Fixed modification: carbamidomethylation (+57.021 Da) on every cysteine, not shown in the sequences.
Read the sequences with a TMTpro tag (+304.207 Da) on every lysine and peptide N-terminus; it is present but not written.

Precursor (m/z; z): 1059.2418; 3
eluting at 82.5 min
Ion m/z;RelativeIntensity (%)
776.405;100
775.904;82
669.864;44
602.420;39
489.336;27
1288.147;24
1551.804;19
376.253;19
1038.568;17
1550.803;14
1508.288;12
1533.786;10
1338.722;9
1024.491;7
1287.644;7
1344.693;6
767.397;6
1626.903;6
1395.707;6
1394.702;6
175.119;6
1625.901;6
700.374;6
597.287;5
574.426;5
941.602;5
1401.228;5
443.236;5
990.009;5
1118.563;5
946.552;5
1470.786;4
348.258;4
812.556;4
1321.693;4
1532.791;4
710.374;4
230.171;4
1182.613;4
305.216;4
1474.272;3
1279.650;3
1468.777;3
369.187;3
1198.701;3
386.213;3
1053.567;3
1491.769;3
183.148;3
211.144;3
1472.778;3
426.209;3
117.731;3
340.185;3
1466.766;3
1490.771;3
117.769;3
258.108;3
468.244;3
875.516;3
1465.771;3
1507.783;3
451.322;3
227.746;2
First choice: ALLPLEQELQADPDSGRPLQGSLGPGGR - 99%
Mass error: +2.5 ppm
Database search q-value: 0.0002
Taxon: Homo sapiens
Order not fixed by the main ion series: P4-L5, Q7-E8, L9-D12, P13-D14, S15-R17, P18-Q20, G21-L23, P25-G26
Fragment ions:
| m/z | ion |
|---|---|
| 175.119 | y(1) |
| 386.213 | y(4) |
| 443.236 | y(5) |
| 700.374 | y(8) |
| 1038.568 | y(11) |
| 1338.722 | y(14) |
| 669.864 | y(14)^2+ |
| 1550.803 | y(16) |
| 775.904 | y(16)^2+ |
| 1287.644 | y(25)^2+ |
| 376.253 | b(1) |
| 489.336 | b(2) |
| 602.420 | b(3) |
| 812.556 | b(5) |
| 941.602 | b(6) |
| 1198.701 | b(8) |
| 1625.901 | b(12) |
| 1472.778 | b(26)^2+ |
| 369.187 | y(4)-17 |
| 426.209 | y(5)-17 |
| 1321.693 | y(14)-17 |
| 1532.791 | y(16)-18 |
| 1533.786 | y(16)-17 |
| 767.397 | y(16)-17^2+ |
| 348.258 | a(1) |
| 574.426 | a(3) |
| 1053.567 | prec-17^3+ |
| 183.148 | LP-28 internal |
| 211.144 | LP internal |
| 258.108 | EQ internal |
| 340.185 | PLE internal |
| 468.244 | PLEQ internal |
| 597.287 | PLEQE internal |
| 710.374 | PLEQEL internal |
| 305.216 | whole tag |
| 776.405 | y(16)^2+ iso1 |
| 1551.804 | y(16) iso1 |
| 1626.903 | b(12) iso1 |

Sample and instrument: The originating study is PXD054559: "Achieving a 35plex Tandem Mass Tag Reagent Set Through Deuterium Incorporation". The sample originates from Homo sapiens. Conditions of this sample: material: cells. The protease used was trypsin. The data were collected using HCD fragmentation.